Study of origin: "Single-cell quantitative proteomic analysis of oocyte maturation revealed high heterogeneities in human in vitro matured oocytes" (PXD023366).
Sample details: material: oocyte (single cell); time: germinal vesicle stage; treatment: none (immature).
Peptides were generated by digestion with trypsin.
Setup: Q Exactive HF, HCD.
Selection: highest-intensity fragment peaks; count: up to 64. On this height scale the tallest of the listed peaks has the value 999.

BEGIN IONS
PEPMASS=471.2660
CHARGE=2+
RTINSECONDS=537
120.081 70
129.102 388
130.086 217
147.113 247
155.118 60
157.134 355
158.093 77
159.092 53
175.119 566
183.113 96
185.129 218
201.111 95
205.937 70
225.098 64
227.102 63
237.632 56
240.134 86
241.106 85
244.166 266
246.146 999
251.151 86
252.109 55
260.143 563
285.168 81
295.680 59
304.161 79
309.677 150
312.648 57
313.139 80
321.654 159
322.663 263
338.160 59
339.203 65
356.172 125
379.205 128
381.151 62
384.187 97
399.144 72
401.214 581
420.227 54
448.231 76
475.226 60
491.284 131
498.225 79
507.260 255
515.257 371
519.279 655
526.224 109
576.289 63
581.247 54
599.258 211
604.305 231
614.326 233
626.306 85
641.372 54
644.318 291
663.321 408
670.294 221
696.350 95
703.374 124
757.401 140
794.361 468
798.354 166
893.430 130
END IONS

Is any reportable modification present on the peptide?
The answer is no.

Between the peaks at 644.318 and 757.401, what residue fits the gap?
The two peaks differ by 113.083; this matches leucine or isoleucine (L/I), residue mass 113.084.

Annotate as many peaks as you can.
y1-H2O (129.102), y1-NH3 (130.086), y1 (147.113), a2 (157.134), b2 (185.129), y6++ (322.663), y7++ (379.205), int HSAC (399.144), y4 (420.227), y5 (507.260), y6-H2O (626.306), y6 (644.318), b7 (696.350), y7 (757.401)

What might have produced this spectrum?
* ALIHSACVK	near certain